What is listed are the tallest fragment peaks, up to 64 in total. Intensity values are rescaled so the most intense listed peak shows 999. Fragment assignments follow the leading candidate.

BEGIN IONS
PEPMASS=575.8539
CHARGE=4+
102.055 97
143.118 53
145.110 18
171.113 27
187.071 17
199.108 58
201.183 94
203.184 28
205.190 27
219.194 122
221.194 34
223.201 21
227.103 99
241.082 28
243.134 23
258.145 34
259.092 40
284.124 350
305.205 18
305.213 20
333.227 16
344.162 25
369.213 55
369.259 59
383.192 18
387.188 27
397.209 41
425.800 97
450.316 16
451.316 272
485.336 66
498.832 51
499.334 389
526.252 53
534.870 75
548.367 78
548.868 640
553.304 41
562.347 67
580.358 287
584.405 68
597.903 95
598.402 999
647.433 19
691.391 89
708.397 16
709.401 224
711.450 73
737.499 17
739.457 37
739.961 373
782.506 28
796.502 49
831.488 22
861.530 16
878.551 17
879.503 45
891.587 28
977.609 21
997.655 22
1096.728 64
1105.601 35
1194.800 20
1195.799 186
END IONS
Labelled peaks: y1 at 451.316, y2 at 580.358, y3 at 709.401, y5 at 879.503, y7 at 1105.601, y7^2 at 553.304, b1^2 at 369.259, b2^2 at 425.800, b3 at 997.655, b3^2 at 499.334, b4 at 1096.728, b4^2 at 548.868, b5 at 1195.799, b5^2 at 598.402, b7^2 at 711.450, b8^2 at 739.961, b9^2 at 796.502, y2-H2O at 562.347, y3-H2O at 691.391, int GL-CO at 143.118, int GL at 171.113, int EG at 187.071, int PE-CO at 199.108, int PE at 227.103, int EE-H2O at 241.082, int LE at 243.134, int EE at 259.092, int PEG at 284.124, int VPEG at 383.192, int PEGL at 397.209, int PEGLE at 526.252, imm. E at 102.055, whole tag at 305.213
Proposed sequence: (itraq8)-K(itraq8)LFVVPEGLEEK(itraq8)
Est. probability: 99%
Next best: n/a
Modified residues: an iTRAQ 8-plex tag on the N-terminus, an iTRAQ 8-plex tag on K1 and an iTRAQ 8-plex tag on K12; Calculated monoisotopic mass: 2299.3919 Da; Intensity explained: 80%; Bond coverage: 10 of 11; Measured neutral mass: 2299.386 Da

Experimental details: The sample comes from Phaeodactylum tricornutum. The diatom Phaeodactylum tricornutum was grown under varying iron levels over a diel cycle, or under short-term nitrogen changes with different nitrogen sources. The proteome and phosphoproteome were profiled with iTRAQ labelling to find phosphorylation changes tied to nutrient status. Sample conditions: material: cells; fraction: fraction 3. What were the spectra measured on? LTQ Orbitrap Velos.